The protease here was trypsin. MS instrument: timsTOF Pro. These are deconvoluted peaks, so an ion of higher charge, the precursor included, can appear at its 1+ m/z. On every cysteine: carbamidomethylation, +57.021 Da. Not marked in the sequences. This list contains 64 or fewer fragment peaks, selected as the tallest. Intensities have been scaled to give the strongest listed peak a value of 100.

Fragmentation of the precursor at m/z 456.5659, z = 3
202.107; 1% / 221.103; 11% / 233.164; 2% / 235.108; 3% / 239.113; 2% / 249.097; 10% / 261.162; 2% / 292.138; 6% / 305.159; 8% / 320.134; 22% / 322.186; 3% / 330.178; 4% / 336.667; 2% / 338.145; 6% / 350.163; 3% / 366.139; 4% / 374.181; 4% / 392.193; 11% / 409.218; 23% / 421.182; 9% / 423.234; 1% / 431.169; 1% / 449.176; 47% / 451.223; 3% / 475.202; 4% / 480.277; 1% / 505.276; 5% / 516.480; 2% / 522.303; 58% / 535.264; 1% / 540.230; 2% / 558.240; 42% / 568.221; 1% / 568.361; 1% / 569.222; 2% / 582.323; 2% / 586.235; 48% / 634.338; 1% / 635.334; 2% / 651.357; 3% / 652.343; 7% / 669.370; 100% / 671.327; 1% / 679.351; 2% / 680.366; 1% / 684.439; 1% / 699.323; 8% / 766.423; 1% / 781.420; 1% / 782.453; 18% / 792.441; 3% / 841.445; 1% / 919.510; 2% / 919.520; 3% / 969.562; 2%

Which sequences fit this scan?
[Gln->pyro-Glu]-QHAEHIFLSFR
Probability: 0.99
Lower-ranked matches: none close

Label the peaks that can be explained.
* 669.370 = y5
* 522.303 = y4
* 586.235 = b5
* 449.176 = b4
* 558.240 = a5
* 409.218 = y3
* 320.134 = b3
* 782.453 = y6
* 221.103 = a2
* 392.193 = y3-NH3
* 249.097 = b2
* 421.182 = a4
* 699.323 = b6
* 305.159 = y2-NH3
* 652.343 = y5-NH3
* 338.145 = internal-HAE
* 292.138 = a3
* 505.276 = y4-NH3
* 475.202 = internal-HAEH
* 919.520 = y7
* 651.357 = y5-H2O
* 235.108 = internal-SF
* 350.163 = b6^2+
* 322.186 = y2
* 568.221 = b5-H2O
* 671.327 = a6
* 431.169 = b4-H2O

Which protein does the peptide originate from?
Exportin-4 (Xpo4, Q9ESJ0), residues 35 to 45.

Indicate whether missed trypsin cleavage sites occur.
No, none.

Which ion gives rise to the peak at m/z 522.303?
At m/z 522.303 the ion is y4, which denotes the last 4 residues (LSFR), charge 1+.

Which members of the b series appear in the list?
b2, b3, b4, b5 and b6.